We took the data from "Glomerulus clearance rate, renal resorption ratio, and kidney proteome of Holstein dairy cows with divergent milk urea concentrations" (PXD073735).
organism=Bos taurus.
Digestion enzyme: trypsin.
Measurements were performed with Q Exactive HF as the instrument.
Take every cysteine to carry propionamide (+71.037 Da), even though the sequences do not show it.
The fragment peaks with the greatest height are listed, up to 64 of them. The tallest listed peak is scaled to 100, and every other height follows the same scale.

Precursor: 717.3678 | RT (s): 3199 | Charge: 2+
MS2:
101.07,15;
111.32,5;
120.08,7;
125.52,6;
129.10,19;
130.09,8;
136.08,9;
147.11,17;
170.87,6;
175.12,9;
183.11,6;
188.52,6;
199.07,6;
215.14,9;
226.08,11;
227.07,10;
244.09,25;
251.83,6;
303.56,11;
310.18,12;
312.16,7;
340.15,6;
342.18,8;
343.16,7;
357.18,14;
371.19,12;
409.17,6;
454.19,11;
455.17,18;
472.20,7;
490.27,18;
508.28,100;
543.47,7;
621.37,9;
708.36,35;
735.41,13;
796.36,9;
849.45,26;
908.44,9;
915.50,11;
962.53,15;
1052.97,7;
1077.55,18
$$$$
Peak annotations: [(147.11, "y1"), (310.18, "y2"), (508.28, "y4"), (621.37, "y5"), (735.41, "y6"), (849.45, "y7"), (962.53, "y8"), (1077.55, "y9"), (244.09, "b2"), (357.18, "b3"), (472.20, "b4"), (129.10, "y1-H2O"), (130.09, "y1-NH3"), (490.27, "y4-H2O"), (226.08, "b2-H2O"), (227.07, "b2-NH3"), (340.15, "b3-NH3"), (454.19, "b4-H2O"), (455.17, "b4-NH3"), (796.36, "b7-NH3"), (908.44, "b8-H2O"), (101.07, "a1"), (708.36, "parent-H2O^2+"), (342.18, "int(INN)"), (136.08, "imm Y")]
Peptide: QDLDINNIPTYK 99%
Modified residues: none; Chemical formula: C63H100N16O22; Calculated mass: 1432.7198 Da; Mass error: +0.9 ppm; Share of listed intensity explained: 77%; Source protein: Calbindin (CALB1, P04467); Location: 224-235; Protein's organism: Bos taurus